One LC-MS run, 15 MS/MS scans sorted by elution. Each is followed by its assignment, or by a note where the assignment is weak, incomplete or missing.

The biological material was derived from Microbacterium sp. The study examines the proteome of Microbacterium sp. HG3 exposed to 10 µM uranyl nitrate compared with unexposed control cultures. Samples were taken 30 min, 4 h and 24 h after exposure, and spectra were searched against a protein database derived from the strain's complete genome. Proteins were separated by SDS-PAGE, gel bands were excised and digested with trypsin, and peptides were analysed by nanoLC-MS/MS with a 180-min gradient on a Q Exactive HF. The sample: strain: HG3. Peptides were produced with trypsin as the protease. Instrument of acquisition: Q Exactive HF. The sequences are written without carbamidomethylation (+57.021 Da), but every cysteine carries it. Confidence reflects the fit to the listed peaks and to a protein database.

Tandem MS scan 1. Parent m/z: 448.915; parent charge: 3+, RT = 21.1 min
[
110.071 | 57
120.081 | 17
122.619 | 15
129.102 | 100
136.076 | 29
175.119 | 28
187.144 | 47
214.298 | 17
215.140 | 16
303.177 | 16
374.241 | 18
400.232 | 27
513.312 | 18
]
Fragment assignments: 175.119 y1, 303.177 y3, 400.232 y4, 513.312 y5, 215.140 b2, 187.144 a2
Proposed sequence: ITNM(+15.99)IKDLPAGR
P(correct): 0.90

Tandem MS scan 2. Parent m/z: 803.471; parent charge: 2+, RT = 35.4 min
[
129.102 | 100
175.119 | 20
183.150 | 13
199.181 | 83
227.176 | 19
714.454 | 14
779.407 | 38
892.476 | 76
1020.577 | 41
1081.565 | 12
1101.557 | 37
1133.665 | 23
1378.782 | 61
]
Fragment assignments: 175.119 y1, 779.407 y6, 892.476 y7, 1020.577 y8, 1133.665 y9, 1378.782 y12, 714.454 b7
Proposed sequence: KVSGTLKLELAQYR
P(correct): 0.90

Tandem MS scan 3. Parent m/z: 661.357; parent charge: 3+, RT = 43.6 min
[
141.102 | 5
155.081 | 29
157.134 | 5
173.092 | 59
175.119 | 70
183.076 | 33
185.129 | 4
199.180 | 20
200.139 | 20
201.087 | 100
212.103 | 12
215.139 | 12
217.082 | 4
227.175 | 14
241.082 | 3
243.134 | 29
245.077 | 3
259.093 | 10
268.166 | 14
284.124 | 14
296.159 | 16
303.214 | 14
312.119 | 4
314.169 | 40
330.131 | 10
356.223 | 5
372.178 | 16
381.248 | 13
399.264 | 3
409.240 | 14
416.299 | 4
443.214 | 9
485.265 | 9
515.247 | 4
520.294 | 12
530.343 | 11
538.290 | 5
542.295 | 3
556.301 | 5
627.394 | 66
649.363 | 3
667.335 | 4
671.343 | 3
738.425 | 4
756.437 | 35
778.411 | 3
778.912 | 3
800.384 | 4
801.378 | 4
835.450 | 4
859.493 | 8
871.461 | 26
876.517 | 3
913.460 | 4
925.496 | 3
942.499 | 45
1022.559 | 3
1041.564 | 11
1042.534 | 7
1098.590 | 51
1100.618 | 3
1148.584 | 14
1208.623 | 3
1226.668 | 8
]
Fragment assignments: 175.119 y1, 303.214 y2, 416.299 y3, 530.343 y4, 627.394 y5, 756.437 y6, 871.461 y7, 942.499 y8, 1041.564 y9, 1098.590 y10, 1226.668 y11, 649.363 y12^2, 778.411 y14^2, 201.087 b2, 314.169 b3, 556.301 b5, 399.264 y3-17, 200.139 y3-17^2, 738.425 y6-18, 183.076 b2-18, 296.159 b3-18, 409.240 b4-18, 538.290 b5-18, 667.335 b6-18, 1022.559 b10-18, 1208.623 b12-18, 173.092 a2, 157.134 internal-AL-28, 185.129 internal-AL, 199.180 internal-LL-28, 212.103 internal-PN, 215.139 internal-LE-28, 217.082 internal-DE-28, 227.175 internal-LL, 241.082 internal-EE-18, 243.134 internal-LE, 245.077 internal-DE, 259.093 internal-EE, 312.119 internal-EEA-18, 330.131 internal-EEA, 372.178 internal-LEE, 443.214 internal-LEEA, 778.912 y14^2 iso1
Proposed sequence: EALLEEAKGVADEPNIKR
P(correct): 0.99

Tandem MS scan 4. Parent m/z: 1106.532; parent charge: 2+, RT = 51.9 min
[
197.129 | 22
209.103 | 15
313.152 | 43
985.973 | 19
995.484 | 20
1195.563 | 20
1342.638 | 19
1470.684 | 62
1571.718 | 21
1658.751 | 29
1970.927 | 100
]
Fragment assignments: 995.484 y8, 1195.563 y10, 1342.638 y11, 1470.684 y13, 1571.718 y14, 1658.751 y15, 1970.927 y19, 985.973 y19^2, 197.129 internal-VP, 313.152 internal-PSGA
Proposed sequence: AAVPSGASTGAFEAYELRDGDK
P(correct): 0.90

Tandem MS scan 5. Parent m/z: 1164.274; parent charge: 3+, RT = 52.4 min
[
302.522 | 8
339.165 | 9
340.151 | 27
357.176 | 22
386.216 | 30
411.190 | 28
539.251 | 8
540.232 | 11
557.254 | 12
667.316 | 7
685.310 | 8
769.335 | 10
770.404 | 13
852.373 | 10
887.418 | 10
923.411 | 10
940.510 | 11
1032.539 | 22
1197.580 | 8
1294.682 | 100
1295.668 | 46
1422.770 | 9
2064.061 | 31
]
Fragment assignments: 386.216 y4, 940.510 y10, 1294.682 y13, 1422.770 y14, 2064.061 y20, 1032.539 y20^2, 357.176 b3, 557.254 b5, 685.310 b6, 887.418 b8, 339.165 b3-18, 340.151 b3-17, 411.190 b4-17, 539.251 b5-18, 540.232 b5-17, 667.316 b6-18, 769.335 b7-17, 1197.580 b12-18, 1295.668 b25-18^2
Proposed sequence: QVEAEQTTASGLVIPDTAKEKPQEGEVVAVGPGR
P(correct): 0.90

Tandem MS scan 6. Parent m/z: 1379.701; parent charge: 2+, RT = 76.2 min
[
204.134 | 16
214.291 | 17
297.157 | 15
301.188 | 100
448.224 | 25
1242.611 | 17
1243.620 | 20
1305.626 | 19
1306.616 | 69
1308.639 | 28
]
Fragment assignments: 204.134 y2, 301.188 y3, 448.224 y4, 297.157 internal-PQA
Proposed sequence: LLASGPQAGFGEINLPAMQAGSSIM(+15.99)PGK
P(correct): 0.55

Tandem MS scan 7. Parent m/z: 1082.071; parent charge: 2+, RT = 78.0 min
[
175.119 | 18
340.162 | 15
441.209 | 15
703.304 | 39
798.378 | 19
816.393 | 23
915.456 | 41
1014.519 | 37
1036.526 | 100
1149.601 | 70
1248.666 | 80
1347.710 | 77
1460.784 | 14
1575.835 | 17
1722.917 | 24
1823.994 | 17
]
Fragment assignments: 175.119 y1, 1036.526 y12, 1149.601 y13, 1248.666 y14, 1575.835 y17, 1722.917 y18, 340.162 b3, 441.209 b4, 703.304 b6, 816.393 b7, 915.456 b8, 1014.519 b9, 798.378 b7-18
Proposed sequence: TTHTFDIVVLGGGSGGYAAALR
P(correct): 0.90

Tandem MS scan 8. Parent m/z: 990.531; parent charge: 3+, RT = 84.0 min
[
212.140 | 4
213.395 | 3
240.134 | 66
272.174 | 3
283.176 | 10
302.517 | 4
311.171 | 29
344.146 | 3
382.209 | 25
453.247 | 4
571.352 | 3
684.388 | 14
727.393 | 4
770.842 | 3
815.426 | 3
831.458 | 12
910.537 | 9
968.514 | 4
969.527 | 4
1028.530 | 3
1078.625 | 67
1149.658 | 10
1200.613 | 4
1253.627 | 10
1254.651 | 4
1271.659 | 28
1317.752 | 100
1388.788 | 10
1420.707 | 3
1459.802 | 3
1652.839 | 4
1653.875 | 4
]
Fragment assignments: 571.352 y5, 910.537 y8, 1078.625 y10, 1149.658 y11, 1317.752 y13, 1388.788 y14, 1459.802 y15, 344.146 b3, 727.393 b7, 1028.530 b10, 1200.613 b12, 1271.659 b13, 1652.839 b18, 1253.627 b13-18, 240.134 internal-AAP, 311.171 internal-AAPA, 382.209 internal-PAAAA
Proposed sequence: EDVLKAAETATAAPAAAAPAAPAPLEVSPLR
P(correct): 0.90

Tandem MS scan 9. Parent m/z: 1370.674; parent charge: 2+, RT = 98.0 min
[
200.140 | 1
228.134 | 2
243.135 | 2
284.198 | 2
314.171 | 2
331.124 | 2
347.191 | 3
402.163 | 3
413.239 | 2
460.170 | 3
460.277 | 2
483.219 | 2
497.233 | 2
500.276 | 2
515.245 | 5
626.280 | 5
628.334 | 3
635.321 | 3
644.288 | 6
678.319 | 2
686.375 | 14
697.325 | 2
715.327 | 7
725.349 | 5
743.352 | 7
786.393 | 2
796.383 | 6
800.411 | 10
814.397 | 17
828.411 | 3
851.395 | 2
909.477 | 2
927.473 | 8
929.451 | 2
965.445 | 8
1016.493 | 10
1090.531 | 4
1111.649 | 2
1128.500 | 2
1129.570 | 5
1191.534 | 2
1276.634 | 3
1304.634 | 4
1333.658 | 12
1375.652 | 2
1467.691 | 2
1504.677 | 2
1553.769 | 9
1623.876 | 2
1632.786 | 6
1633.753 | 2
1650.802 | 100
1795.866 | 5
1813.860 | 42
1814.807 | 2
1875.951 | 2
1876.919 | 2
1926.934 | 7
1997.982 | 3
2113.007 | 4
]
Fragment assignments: 347.191 y3, 460.277 y4, 686.375 y6, 800.411 y7, 929.451 y8, 1016.493 y9, 1129.570 y10, 1276.634 y11, 1333.658 y12, 1553.769 y14, 1650.802 y15, 1813.860 y16, 1926.934 y17, 1997.982 y18, 2113.007 y19, 284.198 b3, 413.239 b4, 500.276 b5, 628.334 b7, 743.352 b8, 814.397 b9, 927.473 b10, 1090.531 b11, 1632.786 y15-18, 1633.753 y15-17, 1795.866 y16-18, 725.349 b8-18, 796.383 b9-18, 909.477 b10-18, 786.393 a9, 243.135 internal-LE, 314.171 internal-ALE, 331.124 internal-SEN, 635.321 internal-PGYGFL
Proposed sequence: VALESGADAIYPGYGFLSENPELAEK
P(correct): 0.99

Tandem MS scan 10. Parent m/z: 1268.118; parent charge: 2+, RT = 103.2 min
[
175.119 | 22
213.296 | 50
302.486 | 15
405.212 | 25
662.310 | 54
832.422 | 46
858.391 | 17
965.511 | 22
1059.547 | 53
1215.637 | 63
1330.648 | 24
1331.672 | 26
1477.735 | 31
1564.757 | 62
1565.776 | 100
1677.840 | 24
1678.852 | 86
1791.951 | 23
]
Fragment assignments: 175.119 y1, 405.212 y3, 662.310 y6, 832.422 y8, 1059.547 y10, 1215.637 y12, 1330.648 y13, 1477.735 y14, 1564.757 y15, 1677.840 y16, 858.391 b8
Proposed sequence: LSENGDEILSFDGVNLGIAADTER
P(correct): 0.90

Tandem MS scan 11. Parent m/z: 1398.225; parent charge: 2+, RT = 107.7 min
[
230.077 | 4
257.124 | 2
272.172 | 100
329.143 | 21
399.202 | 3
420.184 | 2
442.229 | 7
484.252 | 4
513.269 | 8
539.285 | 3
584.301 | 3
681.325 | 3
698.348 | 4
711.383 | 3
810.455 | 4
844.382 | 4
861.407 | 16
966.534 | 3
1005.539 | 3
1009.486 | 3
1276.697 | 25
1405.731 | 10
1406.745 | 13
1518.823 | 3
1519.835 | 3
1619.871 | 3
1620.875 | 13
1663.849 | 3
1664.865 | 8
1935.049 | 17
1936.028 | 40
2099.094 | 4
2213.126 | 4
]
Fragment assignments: 272.172 y2, 484.252 y4, 711.383 y6, 810.455 y7, 966.534 y9, 1276.697 y12, 1405.731 y13, 1518.823 y14, 1619.871 y15, 1935.049 y18, 230.077 b2, 329.143 b3, 442.229 b4, 513.269 b5, 584.301 b6, 698.348 b7, 861.407 b8, 681.325 b7-17, 844.382 b8-17, 257.124 internal-AAN, 420.184 internal-AANY, 1406.745 y13 iso1, 1519.835 y14 iso1
Proposed sequence: NDVLAANYPFATIEPNVGVVNLPDPR
P(correct): 0.99

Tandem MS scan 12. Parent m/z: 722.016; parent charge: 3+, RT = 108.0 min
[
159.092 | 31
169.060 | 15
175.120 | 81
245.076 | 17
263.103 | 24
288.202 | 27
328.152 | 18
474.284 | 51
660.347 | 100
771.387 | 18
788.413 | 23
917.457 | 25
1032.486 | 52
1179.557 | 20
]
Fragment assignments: 175.120 y1, 288.202 y2, 474.284 y3, 660.347 y5, 788.413 y6, 917.457 y7, 1032.486 y8, 1179.557 y9, 771.387 y6-17, 245.076 internal-DE, 263.103 internal-FD, 328.152 internal-PTE, 159.092 imm. W
Proposed sequence: VGSGPFPTELFDEQGEWLR
P(correct): 0.90

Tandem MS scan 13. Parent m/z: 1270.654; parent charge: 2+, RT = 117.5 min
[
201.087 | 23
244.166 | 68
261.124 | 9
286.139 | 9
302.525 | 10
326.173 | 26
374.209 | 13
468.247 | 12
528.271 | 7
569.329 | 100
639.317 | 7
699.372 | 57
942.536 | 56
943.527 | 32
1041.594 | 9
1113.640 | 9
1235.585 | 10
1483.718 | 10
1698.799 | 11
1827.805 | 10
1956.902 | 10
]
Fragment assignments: 244.166 y2, 569.329 y5, 942.536 y8, 1041.594 y9, 201.087 b2, 639.317 b7-18, 261.124 internal-PY, 326.173 internal-PID, 374.209 internal-PYL, 699.372 internal-PYLPID
Proposed sequence: AEAQGVTVDEIEWAVPYLPIDPK
P(correct): 0.60

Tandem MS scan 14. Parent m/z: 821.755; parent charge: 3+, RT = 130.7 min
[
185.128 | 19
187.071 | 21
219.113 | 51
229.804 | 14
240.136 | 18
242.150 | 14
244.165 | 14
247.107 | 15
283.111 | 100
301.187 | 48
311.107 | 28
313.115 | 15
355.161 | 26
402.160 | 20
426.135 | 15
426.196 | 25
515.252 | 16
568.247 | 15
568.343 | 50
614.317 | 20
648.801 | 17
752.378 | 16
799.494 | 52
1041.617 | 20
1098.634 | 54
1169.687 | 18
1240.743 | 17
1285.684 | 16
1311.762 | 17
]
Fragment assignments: 244.165 y2, 301.187 y3, 568.343 y6, 1041.617 y10, 1285.684 y12, 311.107 b2, 426.135 b3, 247.107 b2-64, 283.111 a2
Proposed sequence: M(+15.99)YDGIVQELIDEFGRLPGIGPK
P(correct): 0.90
Probable co-eluting peptide: DASGALVPAADALAAAGIEPLTLVEK, 3+, precursor 821.78. Ions: 187.071 b2, 402.160 b5, 614.317 b7, 799.494 y7, 1098.634 y10

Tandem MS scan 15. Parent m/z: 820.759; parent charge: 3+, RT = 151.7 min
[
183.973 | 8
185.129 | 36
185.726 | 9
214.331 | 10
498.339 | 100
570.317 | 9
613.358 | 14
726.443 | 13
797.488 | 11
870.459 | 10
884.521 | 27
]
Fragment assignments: 498.339 y4, 726.443 y6, 797.488 y7, 884.521 y8, 185.129 b2, 870.459 b9
Proposed sequence: ALAADSDILLMDEAFSALDPLIR
P(correct): 0.90